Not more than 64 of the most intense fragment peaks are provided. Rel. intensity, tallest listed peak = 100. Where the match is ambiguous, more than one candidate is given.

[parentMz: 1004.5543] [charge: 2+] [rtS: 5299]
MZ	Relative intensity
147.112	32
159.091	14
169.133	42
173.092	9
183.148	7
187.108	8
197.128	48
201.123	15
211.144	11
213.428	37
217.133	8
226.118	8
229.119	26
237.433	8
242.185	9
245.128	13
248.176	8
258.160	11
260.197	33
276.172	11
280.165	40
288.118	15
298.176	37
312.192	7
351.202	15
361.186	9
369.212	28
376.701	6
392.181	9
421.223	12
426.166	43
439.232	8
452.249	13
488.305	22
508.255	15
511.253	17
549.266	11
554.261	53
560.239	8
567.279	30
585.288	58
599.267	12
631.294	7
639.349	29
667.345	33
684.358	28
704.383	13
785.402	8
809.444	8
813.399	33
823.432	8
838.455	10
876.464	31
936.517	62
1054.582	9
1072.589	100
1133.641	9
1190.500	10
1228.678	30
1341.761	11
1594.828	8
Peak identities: y1 147.112, y2 260.197, y4 488.305, y6 704.383, y8 876.464, y10 1072.589, y12 1228.678, y13 1341.761, b2 276.172, b3 439.232, b4 554.261, b5 667.345, b8 936.517, y2-H2O 242.185, y10-H2O 1054.582, b2-H2O 258.160, b3-H2O 421.223, a2 248.176, a5 639.349, internal-PVT-H2O 280.165, internal-ATD 288.118, internal-PVT 298.176, internal-PVTA 369.212, internal-YDI 392.181, internal-FYD 426.166, internal-PVTATD 585.288
Candidates, best first:
* KFYDILGVPVTATDVEIK, 0.99
Modifications: none
Formula: C94H150N20O28
Monoisotopic mass: 2007.0928 Da
Source protein: Mitochondrial protein import protein MAS5 (YDJ1, P25491)
Residues: 6-23
Specificity: one end was not made by the enzyme
Order taken from the database: K1-F2, G7-V8, P9-V10, T11-A12, T13-D14, V15-E16

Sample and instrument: The sample under study is from Saccharomyces cerevisiae. Baker's yeast strains (wild type, RPN4 deletion, and reduced-proteasome PRE1 promoter mutant) were exposed briefly to ethanol. The proteomes were compared to see how the ubiquitin-proteasome system and Rpn4 shape the ethanol stress response. Experimental condition: medium: YPD. Protein cleavage by trypsin. The instrument used was Q Exactive HF.